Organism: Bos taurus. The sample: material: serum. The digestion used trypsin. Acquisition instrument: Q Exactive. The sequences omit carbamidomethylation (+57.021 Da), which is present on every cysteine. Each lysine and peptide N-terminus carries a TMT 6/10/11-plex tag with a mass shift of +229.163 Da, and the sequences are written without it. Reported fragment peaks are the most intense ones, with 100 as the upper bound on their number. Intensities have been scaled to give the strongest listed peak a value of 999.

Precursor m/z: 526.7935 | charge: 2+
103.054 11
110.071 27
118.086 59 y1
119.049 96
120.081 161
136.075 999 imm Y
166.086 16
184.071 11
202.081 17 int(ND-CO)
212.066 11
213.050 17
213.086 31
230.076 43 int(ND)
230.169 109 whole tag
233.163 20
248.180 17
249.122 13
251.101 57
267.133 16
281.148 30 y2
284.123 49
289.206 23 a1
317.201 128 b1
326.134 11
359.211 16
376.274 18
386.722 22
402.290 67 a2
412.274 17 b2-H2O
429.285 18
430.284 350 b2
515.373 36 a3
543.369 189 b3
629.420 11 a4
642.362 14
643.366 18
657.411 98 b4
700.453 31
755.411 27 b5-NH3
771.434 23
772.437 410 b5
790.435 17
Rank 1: SLINDYV
Probability correct: 99%
Formula: C45[13C]4H78N9[15N]O15; Calculated monoisotopic mass: 1051.5753 Da; Intensity explained: 78%; Bonds covered: 6 of 6; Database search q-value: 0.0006; Neutral mass: 1051.572 Da; Termini: one end was not made by the enzyme; Residues the ladder does not order: none